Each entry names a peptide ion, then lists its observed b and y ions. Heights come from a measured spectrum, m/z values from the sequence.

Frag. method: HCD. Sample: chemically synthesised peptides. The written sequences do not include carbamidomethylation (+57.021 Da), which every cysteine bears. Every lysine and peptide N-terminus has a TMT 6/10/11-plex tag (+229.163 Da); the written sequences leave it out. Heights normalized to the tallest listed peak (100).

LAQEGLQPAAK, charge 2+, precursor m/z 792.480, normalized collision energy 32
Mz 343.25, rel 34, annotation b1
Mz 376.28, rel 37, annotation y1
Mz 414.29, rel 23, annotation b2
Mz 447.31, rel 22, annotation y2
Mz 518.35, rel 5, annotation y3
Mz 542.35, rel 17, annotation b3
Mz 615.40, rel 100, annotation y4
Mz 671.39, rel 25, annotation b4
Mz 728.41, rel 23, annotation b5
Mz 743.46, rel 13, annotation y5
Mz 841.50, rel 27, annotation b6
Mz 856.55, rel 5, annotation y6
Mz 913.57, rel 20, annotation y7
Mz 969.56, rel 53, annotation b7
Mz 1042.61, rel 10, annotation y8
Mz 1137.65, rel 7, annotation b9
Mz 1170.67, rel 8, annotation y9
Mz 1208.68, rel 7, annotation b10
Mz 1241.71, rel 14, annotation y10

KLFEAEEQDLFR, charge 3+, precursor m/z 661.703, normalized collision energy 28
Mz 175.12, rel 22, annotation y1
Mz 294.22, rel 11, annotation b1²⁺
Mz 322.19, rel 3, annotation y2
Mz 350.76, rel 15, annotation b2²⁺
Mz 424.29, rel 26, annotation b3²⁺
Mz 435.27, rel 68, annotation y3
Mz 488.82, rel 45, annotation b4²⁺
Mz 524.33, rel 13, annotation b5²⁺
Mz 550.30, rel 2, annotation y4
Mz 588.86, rel 28, annotation b6²⁺
Mz 653.38, rel 30, annotation b7²⁺
Mz 678.36, rel 11, annotation y5
Mz 717.41, rel 6, annotation b8²⁺
Mz 774.92, rel 100, annotation b9²⁺
Mz 807.40, rel 7, annotation y6
Mz 831.46, rel 17, annotation b10²⁺
Mz 905.00, rel 8, annotation b11²⁺
Mz 936.44, rel 3, annotation y7
Mz 1007.48, rel 10, annotation y8
Mz 1136.52, rel 4, annotation y9
Mz 1283.59, rel 2, annotation y10
Mz 1396.67, rel 2, annotation y11

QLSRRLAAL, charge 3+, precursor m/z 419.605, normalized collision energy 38
Mz 132.10, rel 35, annotation y1
Mz 203.14, rel 12, annotation y2
Mz 357.73, rel 5, annotation b4²⁺
Mz 358.23, rel 100, annotation b1
Mz 393.75, rel 5, annotation y7²⁺
Mz 435.78, rel 5, annotation b5²⁺
Mz 450.29, rel 6, annotation y8²⁺
Mz 471.31, rel 12, annotation b2
Mz 492.32, rel 2, annotation b6²⁺
Mz 527.84, rel 4, annotation b7²⁺
Mz 543.36, rel 4, annotation y5
Mz 558.34, rel 3, annotation b3
Mz 563.36, rel 1, annotation b8²⁺
Mz 714.45, rel 2, annotation b4

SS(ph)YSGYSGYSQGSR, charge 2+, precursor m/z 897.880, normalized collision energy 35
Mz 175.12, rel 100, annotation y1
Mz 262.15, rel 15, annotation y2
Mz 317.20, rel 81, annotation b1
Mz 319.17, rel 32, annotation y3
Mz 447.23, rel 18, annotation y4
Mz 484.20, rel 16, annotation b2
Mz 534.26, rel 30, annotation y5
Mz 697.33, rel 10, annotation y6
Mz 754.35, rel 31, annotation y7
Mz 791.32, rel 9, annotation b5
Mz 841.38, rel 46, annotation y8
Mz 1004.44, rel 18, annotation y9
Mz 1061.46, rel 54, annotation y10
Mz 1148.50, rel 58, annotation y11
Mz 1311.56, rel 77, annotation y12

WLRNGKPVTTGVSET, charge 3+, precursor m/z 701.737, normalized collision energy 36
Mz 120.07, rel 36, annotation y1
Mz 249.11, rel 3, annotation y2
Mz 336.14, rel 6, annotation y3
Mz 343.22, rel 9, annotation b3²⁺
Mz 416.25, rel 7, annotation b1
Mz 529.33, rel 11, annotation b2
Mz 607.38, rel 26, annotation b6²⁺
Mz 705.44, rel 16, annotation b8²⁺
Mz 755.97, rel 13, annotation b9²⁺
Mz 835.00, rel 100, annotation b11²⁺
Mz 844.48, rel 6, annotation y14²⁺
Mz 884.54, rel 40, annotation b12²⁺
Mz 928.05, rel 19, annotation b13²⁺
Mz 992.57, rel 4, annotation b14²⁺

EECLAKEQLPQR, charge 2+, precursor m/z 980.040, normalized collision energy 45
Mz 175.12, rel 96, annotation y1
Mz 303.18, rel 7, annotation y2
Mz 359.21, rel 87, annotation b1
Mz 400.23, rel 86, annotation y3
Mz 488.26, rel 74, annotation b2
Mz 513.31, rel 26, annotation y4
Mz 595.34, rel 9, annotation b6²⁺
Mz 599.86, rel 3, annotation y8²⁺
Mz 641.37, rel 45, annotation y5
Mz 648.29, rel 100, annotation b3
Mz 659.86, rel 20, annotation b7²⁺
Mz 723.89, rel 16, annotation b8²⁺
Mz 761.37, rel 65, annotation b4
Mz 770.42, rel 11, annotation y6
Mz 780.43, rel 3, annotation b9²⁺
Mz 832.41, rel 66, annotation b5
Mz 1127.67, rel 9, annotation y7
Mz 1189.67, rel 13, annotation b6
Mz 1198.71, rel 12, annotation y8
Mz 1311.79, rel 6, annotation y9
Mz 1318.71, rel 11, annotation b7
Mz 1446.77, rel 5, annotation b8
Mz 1471.83, rel 5, annotation y10

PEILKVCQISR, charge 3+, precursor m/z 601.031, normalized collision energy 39
Mz 175.12, rel 100, annotation y1
Mz 262.15, rel 13, annotation y2
Mz 375.24, rel 7, annotation y3
Mz 456.27, rel 47, annotation b2
Mz 503.29, rel 11, annotation y4
Mz 520.35, rel 84, annotation b5²⁺
Mz 560.33, rel 12, annotation y7²⁺
Mz 569.35, rel 35, annotation b3
Mz 569.88, rel 49, annotation b6²⁺
Mz 616.87, rel 22, annotation y8²⁺
Mz 649.90, rel 34, annotation b7²⁺
Mz 663.32, rel 20, annotation y5
Mz 673.41, rel 25, annotation y9²⁺
Mz 682.43, rel 16, annotation b4
Mz 713.93, rel 57, annotation b8²⁺
Mz 737.93, rel 10, annotation y10²⁺
Mz 762.39, rel 24, annotation y6
Mz 770.47, rel 10, annotation b9²⁺
Mz 813.99, rel 54, annotation b10²⁺
Mz 1119.65, rel 6, annotation y7

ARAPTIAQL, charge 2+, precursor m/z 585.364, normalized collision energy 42
Mz 132.10, rel 29, annotation y1
Mz 260.16, rel 17, annotation y2
Mz 301.21, rel 15, annotation b1
Mz 313.20, rel 6, annotation b4²⁺
Mz 331.20, rel 4, annotation y3
Mz 363.73, rel 100, annotation b5²⁺
Mz 420.27, rel 87, annotation b6²⁺
Mz 455.79, rel 85, annotation b7²⁺
Mz 457.31, rel 34, annotation b2
Mz 519.82, rel 46, annotation b8²⁺
Mz 528.35, rel 16, annotation b3
Mz 642.38, rel 3, annotation y6
Mz 726.45, rel 54, annotation b5
Mz 839.53, rel 38, annotation b6
Mz 910.57, rel 39, annotation b7
Mz 1038.63, rel 4, annotation b8

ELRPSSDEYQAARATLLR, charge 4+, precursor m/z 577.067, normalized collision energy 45
Mz 175.12, rel 100, annotation y1
Mz 288.20, rel 9, annotation y2
Mz 314.70, rel 15, annotation b3²⁺
Mz 359.21, rel 55, annotation b1
Mz 363.23, rel 2, annotation b4²⁺
Mz 365.24, rel 4, annotation y6²⁺
Mz 400.76, rel 2, annotation y7²⁺
Mz 401.29, rel 7, annotation y3
Mz 406.75, rel 2, annotation b5²⁺
Mz 436.28, rel 8, annotation y8²⁺
Mz 450.26, rel 4, annotation b6²⁺
Mz 472.30, rel 29, annotation b2
Mz 500.31, rel 5, annotation y9²⁺
Mz 502.33, rel 16, annotation y4
Mz 507.77, rel 87, annotation b7²⁺
Mz 572.30, rel 62, annotation b8²⁺
Mz 573.37, rel 27, annotation y5
Mz 578.30, rel 7, annotation b13³⁺
Mz 581.84, rel 13, annotation y10²⁺
Mz 601.98, rel 1, annotation b14³⁺
Mz 611.99, rel 3, annotation y16³⁺
Mz 628.40, rel 3, annotation b3
Mz 635.66, rel 5, annotation b15³⁺
Mz 646.36, rel 20, annotation y11²⁺
Mz 649.69, rel 8, annotation y17³⁺
Mz 653.83, rel 19, annotation b9²⁺
Mz 673.35, rel 3, annotation b16³⁺
Mz 703.87, rel 15, annotation y12²⁺
Mz 711.05, rel 2, annotation b17³⁺
Mz 717.86, rel 20, annotation b10²⁺
Mz 747.39, rel 6, annotation y13²⁺
Mz 753.38, rel 7, annotation b11²⁺
Mz 788.89, rel 5, annotation b12²⁺
Mz 790.90, rel 10, annotation y14²⁺
Mz 839.43, rel 18, annotation y15²⁺
Mz 866.94, rel 1, annotation b13²⁺
Mz 917.48, rel 3, annotation y16²⁺
Mz 974.02, rel 2, annotation y17²⁺
Mz 1014.54, rel 6, annotation b7
Mz 1143.58, rel 6, annotation b8
Mz 1306.65, rel 2, annotation b9

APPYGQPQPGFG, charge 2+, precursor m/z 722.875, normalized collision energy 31
Mz 223.11, rel 16, annotation y2
Mz 280.13, rel 7, annotation y3
Mz 301.21, rel 12, annotation b1
Mz 377.18, rel 100, annotation y4
Mz 398.26, rel 4, annotation b2
Mz 602.29, rel 8, annotation y6
Mz 658.38, rel 14, annotation b4
Mz 715.40, rel 10, annotation b5
Mz 843.46, rel 62, annotation b6
Mz 940.51, rel 2, annotation b7
Mz 1068.57, rel 44, annotation b8
Mz 1144.54, rel 2, annotation y11

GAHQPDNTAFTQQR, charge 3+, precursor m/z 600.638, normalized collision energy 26
Mz 175.12, rel 4, annotation y1
Mz 248.15, rel 6, annotation b3²⁺
Mz 303.18, rel 4, annotation y2
Mz 312.18, rel 100, annotation b4²⁺
Mz 358.23, rel 6, annotation b2
Mz 360.70, rel 2, annotation b5²⁺
Mz 418.22, rel 30, annotation b6²⁺
Mz 431.24, rel 6, annotation y3
Mz 475.24, rel 21, annotation b7²⁺
Mz 495.29, rel 64, annotation b3
Mz 525.76, rel 17, annotation b8²⁺
Mz 532.28, rel 17, annotation y4
Mz 561.28, rel 16, annotation b9²⁺
Mz 589.28, rel 81, annotation y10²⁺
Mz 623.35, rel 81, annotation b4
Mz 634.81, rel 6, annotation b10²⁺
Mz 653.31, rel 4, annotation y11²⁺
Mz 679.35, rel 34, annotation y5
Mz 685.34, rel 1, annotation b11²⁺
Mz 749.37, rel 1, annotation b12²⁺
Mz 750.39, rel 29, annotation y6
Mz 813.40, rel 1, annotation b13²⁺
Mz 835.43, rel 1, annotation b6
Mz 851.44, rel 13, annotation y7
Mz 949.47, rel 1, annotation b7
Mz 965.48, rel 19, annotation y8
Mz 1080.51, rel 7, annotation y9
Mz 1177.56, rel 36, annotation y10

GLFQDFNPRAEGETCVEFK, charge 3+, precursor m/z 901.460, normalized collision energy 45
Mz 287.19, rel 66, annotation b1
Mz 376.28, rel 40, annotation y1
Mz 400.28, rel 66, annotation b2
Mz 523.34, rel 34, annotation y2
Mz 547.34, rel 39, annotation b3
Mz 652.39, rel 20, annotation y3
Mz 652.85, rel 2, annotation b9²⁺
Mz 675.40, rel 24, annotation b4
Mz 751.46, rel 8, annotation y4
Mz 752.89, rel 2, annotation b11²⁺
Mz 790.43, rel 100, annotation b5
Mz 826.42, rel 2, annotation y12²⁺
Mz 845.92, rel 4, annotation b13²⁺
Mz 883.44, rel 2, annotation y13²⁺
Mz 896.45, rel 3, annotation b14²⁺
Mz 911.49, rel 7, annotation y5
Mz 937.50, rel 17, annotation b6
Mz 956.97, rel 2, annotation y14²⁺
Mz 976.46, rel 4, annotation b15²⁺
Mz 1012.53, rel 8, annotation y6
Mz 1051.54, rel 35, annotation b7
Mz 1141.58, rel 2, annotation y7
Mz 1148.59, rel 3, annotation b8
Mz 1198.60, rel 5, annotation y8
Mz 1398.68, rel 3, annotation y10

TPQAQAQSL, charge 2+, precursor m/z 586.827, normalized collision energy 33
Mz 132.10, rel 21, annotation y1
Mz 219.13, rel 46, annotation y2
Mz 331.22, rel 34, annotation b1
Mz 347.19, rel 10, annotation y3
Mz 418.23, rel 2, annotation y4
Mz 546.29, rel 2, annotation y5
Mz 556.33, rel 100, annotation b3
Mz 627.37, rel 70, annotation b4
Mz 755.42, rel 93, annotation b5
Mz 826.46, rel 65, annotation b6
Mz 954.52, rel 23, annotation b7
Mz 1041.55, rel 2, annotation b8